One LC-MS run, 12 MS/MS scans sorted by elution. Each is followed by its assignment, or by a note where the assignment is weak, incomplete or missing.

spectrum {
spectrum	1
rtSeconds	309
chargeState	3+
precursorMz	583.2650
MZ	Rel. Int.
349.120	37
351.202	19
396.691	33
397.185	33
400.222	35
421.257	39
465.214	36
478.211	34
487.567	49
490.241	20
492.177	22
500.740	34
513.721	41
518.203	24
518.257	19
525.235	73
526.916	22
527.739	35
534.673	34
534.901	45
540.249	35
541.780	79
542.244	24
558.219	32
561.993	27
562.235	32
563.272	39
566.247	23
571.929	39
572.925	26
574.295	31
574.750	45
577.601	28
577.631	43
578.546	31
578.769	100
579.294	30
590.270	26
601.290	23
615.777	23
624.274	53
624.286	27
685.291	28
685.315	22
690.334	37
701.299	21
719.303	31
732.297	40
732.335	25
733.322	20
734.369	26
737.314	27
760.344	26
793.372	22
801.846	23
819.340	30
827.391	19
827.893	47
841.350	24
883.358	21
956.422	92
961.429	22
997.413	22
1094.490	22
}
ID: EFGREEAHHHGGEQK (highly likely)
Assignments:
* 396.691 = y7++
* 490.241 = b4
* 500.740 = y9++
* 518.257 = y5
* 615.777 = b10++
* 737.314 = b13++
* 956.422 = b8

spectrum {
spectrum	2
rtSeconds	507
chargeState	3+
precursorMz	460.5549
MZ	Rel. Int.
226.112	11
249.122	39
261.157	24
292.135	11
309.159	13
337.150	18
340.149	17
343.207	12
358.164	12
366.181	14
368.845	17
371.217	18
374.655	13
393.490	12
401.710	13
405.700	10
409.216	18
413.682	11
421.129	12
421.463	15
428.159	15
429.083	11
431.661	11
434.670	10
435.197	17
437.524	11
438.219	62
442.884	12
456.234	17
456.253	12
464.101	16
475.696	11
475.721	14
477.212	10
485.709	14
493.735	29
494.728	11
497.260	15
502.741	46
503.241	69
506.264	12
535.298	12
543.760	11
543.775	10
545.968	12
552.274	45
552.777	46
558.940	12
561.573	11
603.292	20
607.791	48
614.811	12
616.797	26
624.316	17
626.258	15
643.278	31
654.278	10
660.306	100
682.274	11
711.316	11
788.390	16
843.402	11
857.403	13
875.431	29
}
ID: FEVESKGNNNNK (almost certain)
Assignments:
* 249.122 = a2
* 261.157 = y2
* 340.149 = int. EVE-H2O
* 358.164 = int. EVE
* 438.219 = y8++
* 493.735 = y9-H2O++
* 494.728 = b9-NH3++
* 502.741 = y9++
* 503.241 = b9++
* 543.760 = y10-NH3++
* 552.274 = y10++
* 552.777 = y10++ 13C
* 603.292 = y5
* 607.791 = y11-H2O++
* 616.797 = y11++
* 643.278 = y6-NH3
* 660.306 = y6
* 788.390 = y7
* 875.431 = y8

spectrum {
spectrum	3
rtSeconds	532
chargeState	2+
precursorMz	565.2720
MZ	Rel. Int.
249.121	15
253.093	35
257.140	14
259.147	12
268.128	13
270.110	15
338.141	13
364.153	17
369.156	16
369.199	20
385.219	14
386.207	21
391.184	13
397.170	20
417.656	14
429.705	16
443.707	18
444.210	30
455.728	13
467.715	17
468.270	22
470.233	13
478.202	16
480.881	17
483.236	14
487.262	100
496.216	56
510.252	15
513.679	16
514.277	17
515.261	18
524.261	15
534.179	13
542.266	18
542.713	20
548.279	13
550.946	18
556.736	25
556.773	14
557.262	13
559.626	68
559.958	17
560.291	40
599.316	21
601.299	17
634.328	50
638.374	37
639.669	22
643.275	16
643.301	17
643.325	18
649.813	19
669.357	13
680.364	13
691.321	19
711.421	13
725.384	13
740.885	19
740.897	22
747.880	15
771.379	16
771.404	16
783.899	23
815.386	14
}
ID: DKDHFPTNR (almost certain)
Assignments:
* 443.707 = y7++
* 470.233 = y4-NH3
* 478.202 = b4-H2O
* 487.262 = y4
* 496.216 = b4
* 634.328 = y5
* 643.275 = b5
* 771.379 = y6

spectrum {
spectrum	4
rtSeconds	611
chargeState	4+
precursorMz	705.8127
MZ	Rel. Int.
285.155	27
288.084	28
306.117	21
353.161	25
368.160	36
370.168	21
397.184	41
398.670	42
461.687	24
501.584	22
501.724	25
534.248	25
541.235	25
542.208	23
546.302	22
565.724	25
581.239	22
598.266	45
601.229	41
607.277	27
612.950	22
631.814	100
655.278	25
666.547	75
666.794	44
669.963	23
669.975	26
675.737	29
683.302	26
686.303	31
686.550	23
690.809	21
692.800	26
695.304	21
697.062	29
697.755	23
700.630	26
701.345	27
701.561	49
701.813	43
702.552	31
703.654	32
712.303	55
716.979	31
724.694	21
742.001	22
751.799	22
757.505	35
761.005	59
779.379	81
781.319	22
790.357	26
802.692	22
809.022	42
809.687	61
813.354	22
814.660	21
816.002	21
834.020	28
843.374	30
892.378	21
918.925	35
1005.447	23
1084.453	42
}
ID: GTHTGSGGGTGDDYGTHNTRGGGGMTGAVGK (highly likely)
Assignments:
* 285.155 = int. GAVG
* 288.084 = int. GDD
* 353.161 = int. THN
* 397.184 = b4
* 541.235 = b6
* 598.266 = b7
* 631.814 = y14++
* 655.278 = b8
* 669.975 = y21+++
* 701.561 = p-NH3++++
* 701.813 = p-NH3++++ 13C
* 703.654 = y22+++
* 712.303 = b9
* 779.379 = y17++
* 813.354 = b10

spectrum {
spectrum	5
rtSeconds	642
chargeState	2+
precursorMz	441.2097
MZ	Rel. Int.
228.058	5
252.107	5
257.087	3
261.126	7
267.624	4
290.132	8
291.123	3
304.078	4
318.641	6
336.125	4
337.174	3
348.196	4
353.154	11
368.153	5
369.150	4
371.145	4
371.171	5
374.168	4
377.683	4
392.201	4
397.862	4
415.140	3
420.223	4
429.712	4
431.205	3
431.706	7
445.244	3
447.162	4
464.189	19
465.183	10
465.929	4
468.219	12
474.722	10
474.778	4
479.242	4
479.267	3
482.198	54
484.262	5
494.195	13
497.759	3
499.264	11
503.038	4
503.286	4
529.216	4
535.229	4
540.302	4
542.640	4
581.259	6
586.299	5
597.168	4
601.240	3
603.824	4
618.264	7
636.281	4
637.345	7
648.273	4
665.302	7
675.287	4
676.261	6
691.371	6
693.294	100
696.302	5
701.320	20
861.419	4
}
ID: NHTEPGGLG (almost certain)
Assignments:
* 252.107 = b2
* 290.132 = b5++
* 318.641 = b6++
* 336.125 = b3-NH3
* 353.154 = b3
* 464.189 = b4-H2O
* 482.198 = b4
* 618.264 = b6-H2O
* 636.281 = b6
* 665.302 = a7
* 675.287 = b7-H2O
* 676.261 = b7-NH3
* 693.294 = b7

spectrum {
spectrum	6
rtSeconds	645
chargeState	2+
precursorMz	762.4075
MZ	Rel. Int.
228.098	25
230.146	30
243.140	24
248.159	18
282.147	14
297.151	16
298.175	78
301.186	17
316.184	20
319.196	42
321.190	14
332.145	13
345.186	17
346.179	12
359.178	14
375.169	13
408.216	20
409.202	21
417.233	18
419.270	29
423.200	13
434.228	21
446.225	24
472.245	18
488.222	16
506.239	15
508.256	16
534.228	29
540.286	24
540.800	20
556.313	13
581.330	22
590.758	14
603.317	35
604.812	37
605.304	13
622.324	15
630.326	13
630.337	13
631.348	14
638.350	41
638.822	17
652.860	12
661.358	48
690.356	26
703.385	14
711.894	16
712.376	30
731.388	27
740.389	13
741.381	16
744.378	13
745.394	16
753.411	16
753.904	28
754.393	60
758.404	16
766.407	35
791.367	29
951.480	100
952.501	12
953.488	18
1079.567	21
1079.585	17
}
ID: TTIEKGQQGYVATK (almost certain)
Assignments:
* 230.146 = y2-H2O
* 248.159 = y2
* 298.175 = b3-H2O
* 301.186 = y3-H2O
* 316.184 = b3
* 319.196 = y3
* 472.245 = b9++
* 540.286 = y10++
* 581.330 = y5
* 603.317 = b11++
* 604.812 = y11++
* 630.326 = b12-NH3++
* 630.337 = b6
* 638.350 = y6
* 638.822 = b12++
* 661.358 = y12++
* 711.894 = y13++
* 740.389 = b7-H2O
* 741.381 = b7-NH3
* 753.411 = p-H2O++
* 753.904 = p-NH3++
* 758.404 = b7
* 766.407 = y7
* 951.480 = y9
* 1079.585 = y10

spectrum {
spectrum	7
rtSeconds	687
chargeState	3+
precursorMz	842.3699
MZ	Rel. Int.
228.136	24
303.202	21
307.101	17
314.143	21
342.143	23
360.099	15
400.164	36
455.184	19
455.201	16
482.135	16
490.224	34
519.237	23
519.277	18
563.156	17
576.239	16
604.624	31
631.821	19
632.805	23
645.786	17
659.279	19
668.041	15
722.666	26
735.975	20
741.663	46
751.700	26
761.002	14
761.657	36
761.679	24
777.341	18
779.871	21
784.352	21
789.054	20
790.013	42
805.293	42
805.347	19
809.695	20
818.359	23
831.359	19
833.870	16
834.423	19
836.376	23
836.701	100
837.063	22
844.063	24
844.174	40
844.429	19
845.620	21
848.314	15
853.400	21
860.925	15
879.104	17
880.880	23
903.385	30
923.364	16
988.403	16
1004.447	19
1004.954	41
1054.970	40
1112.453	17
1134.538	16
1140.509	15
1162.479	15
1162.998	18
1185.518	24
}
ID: TGSGGGTGDDYGTHNTRGGGGMTGAVGK (highly likely)
Assignments:
* 228.136 = int. GAV
* 303.202 = y3
* 342.143 = b5-H2O
* 631.821 = y14++
* 805.293 = b10
* 834.423 = y10
* 836.376 = p-H2O+++
* 836.701 = p-NH3+++
* 860.925 = y18++
* 903.385 = b20++
* 923.364 = b21-NH3++
* 988.403 = b22-H2O++
* 1004.447 = y21++
* 1004.954 = y21++ 13C
* 1054.970 = y22++
* 1140.509 = y25++

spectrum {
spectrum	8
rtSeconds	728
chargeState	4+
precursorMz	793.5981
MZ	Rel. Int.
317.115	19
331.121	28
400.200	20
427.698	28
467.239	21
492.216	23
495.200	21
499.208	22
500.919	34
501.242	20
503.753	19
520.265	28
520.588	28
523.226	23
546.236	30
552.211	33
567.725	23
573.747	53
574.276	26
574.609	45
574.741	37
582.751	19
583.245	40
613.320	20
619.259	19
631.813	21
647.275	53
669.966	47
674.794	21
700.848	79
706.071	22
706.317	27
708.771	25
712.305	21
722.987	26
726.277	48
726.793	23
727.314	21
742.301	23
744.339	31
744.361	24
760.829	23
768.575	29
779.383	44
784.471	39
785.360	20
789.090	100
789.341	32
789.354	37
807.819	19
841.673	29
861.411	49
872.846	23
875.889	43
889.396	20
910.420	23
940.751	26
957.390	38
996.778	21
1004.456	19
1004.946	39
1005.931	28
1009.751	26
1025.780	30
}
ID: TSYGTHTGSGGGTGDDYGTHNTRGGGGMTGAVGK (about even)
Assignments:
* 467.239 = y15+++
* 492.216 = b5-H2O
* 500.919 = y16+++
* 523.226 = b12-H2O++
* 573.747 = b13-H2O++
* 574.276 = y18+++
* 574.609 = y18+++ 13C
* 582.751 = b13++
* 631.813 = y14++
* 647.275 = b6
* 669.966 = y21+++
* 726.277 = b16++
* 779.383 = y17++
* 789.090 = p-H2O++++
* 789.341 = p-NH3++++
* 807.819 = b17++
* 940.751 = y31+++
* 1004.456 = y21++

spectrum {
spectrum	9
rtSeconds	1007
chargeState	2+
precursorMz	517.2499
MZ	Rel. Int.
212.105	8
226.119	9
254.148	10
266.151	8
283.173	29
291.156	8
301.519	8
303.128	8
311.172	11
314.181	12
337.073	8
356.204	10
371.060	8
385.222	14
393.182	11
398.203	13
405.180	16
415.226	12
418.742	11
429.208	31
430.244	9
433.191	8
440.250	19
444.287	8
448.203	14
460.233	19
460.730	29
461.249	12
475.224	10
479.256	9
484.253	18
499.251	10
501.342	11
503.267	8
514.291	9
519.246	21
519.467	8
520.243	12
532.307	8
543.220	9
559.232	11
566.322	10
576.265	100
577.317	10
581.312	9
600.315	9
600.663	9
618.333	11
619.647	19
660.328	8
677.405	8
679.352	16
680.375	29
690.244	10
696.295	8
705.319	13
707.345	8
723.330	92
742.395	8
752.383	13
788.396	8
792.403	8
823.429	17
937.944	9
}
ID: GGPVFGAGKDE (almost certain)
Assignments:
* 212.105 = b3
* 311.172 = b4
* 448.203 = y4
* 460.233 = y9++
* 519.246 = y5
* 559.232 = y6-NH3
* 576.265 = y6
* 705.319 = y7-H2O
* 723.330 = y7

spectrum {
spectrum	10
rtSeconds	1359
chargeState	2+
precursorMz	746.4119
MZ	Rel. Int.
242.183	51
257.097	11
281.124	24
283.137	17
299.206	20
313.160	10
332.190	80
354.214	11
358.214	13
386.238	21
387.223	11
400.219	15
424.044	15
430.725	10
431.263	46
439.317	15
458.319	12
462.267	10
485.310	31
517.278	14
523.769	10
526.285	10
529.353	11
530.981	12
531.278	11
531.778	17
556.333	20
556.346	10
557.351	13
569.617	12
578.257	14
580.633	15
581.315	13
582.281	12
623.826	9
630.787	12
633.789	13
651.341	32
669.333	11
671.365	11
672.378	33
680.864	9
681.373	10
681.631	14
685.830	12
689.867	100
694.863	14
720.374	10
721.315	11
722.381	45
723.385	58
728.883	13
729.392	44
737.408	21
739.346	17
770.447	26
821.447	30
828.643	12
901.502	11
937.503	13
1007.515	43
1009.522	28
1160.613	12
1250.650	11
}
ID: LKGSVADVAGYVGQK (almost certain)
Assignments:
* 242.183 = b2
* 299.206 = b3
* 332.190 = y3
* 386.238 = b4
* 431.263 = y4
* 485.310 = b5
* 531.278 = b11++
* 556.346 = b6
* 651.341 = y6
* 671.365 = b7
* 680.864 = y14-H2O++
* 689.867 = y14++
* 722.381 = y7
* 737.408 = p-H2O++
* 770.447 = b8
* 821.447 = y8
* 1007.515 = y10
* 1160.613 = b12
* 1250.650 = y13

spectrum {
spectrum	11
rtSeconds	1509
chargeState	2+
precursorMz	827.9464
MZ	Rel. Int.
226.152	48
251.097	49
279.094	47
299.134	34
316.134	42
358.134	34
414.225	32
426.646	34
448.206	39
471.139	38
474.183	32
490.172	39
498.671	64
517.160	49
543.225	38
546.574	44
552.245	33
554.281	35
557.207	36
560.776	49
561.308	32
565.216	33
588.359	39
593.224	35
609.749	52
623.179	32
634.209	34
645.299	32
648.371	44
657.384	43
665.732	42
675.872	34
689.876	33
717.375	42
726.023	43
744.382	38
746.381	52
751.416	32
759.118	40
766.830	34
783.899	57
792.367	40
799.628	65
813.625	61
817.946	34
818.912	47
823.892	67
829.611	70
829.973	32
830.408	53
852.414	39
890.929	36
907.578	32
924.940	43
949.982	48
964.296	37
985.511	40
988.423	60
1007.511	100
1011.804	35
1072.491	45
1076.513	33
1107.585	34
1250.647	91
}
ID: YLKGSVADVAGYVGQK (less likely)
Assignments:
* 648.371 = b6
* 689.876 = y14++
* 746.381 = b15-NH3++
* 1007.511 = y10
* 1250.647 = y13

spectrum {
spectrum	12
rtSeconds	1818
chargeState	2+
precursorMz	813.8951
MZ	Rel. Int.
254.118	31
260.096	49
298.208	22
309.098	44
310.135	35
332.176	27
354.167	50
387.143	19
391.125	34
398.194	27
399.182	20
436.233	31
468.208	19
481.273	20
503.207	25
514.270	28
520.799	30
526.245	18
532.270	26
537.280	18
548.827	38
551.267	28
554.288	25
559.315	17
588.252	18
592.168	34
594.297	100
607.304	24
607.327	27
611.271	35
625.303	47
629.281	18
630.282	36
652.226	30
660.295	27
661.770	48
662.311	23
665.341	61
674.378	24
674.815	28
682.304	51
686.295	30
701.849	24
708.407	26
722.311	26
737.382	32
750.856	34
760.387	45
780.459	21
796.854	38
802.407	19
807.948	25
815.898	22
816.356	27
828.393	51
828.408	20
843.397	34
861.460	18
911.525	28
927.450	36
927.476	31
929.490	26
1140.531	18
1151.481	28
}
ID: EELGAEAVYAGTNFR (almost certain)
Assignments:
* 354.167 = b3-H2O
* 436.233 = y3
* 537.280 = y4
* 594.297 = y5
* 611.271 = b6-H2O
* 629.281 = b6
* 665.341 = y6
* 682.304 = b7-H2O
* 828.393 = y7
* 927.476 = y8

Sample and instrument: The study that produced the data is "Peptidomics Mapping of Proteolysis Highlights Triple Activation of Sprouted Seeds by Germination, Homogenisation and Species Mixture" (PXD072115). Instrument: timsTOF Pro.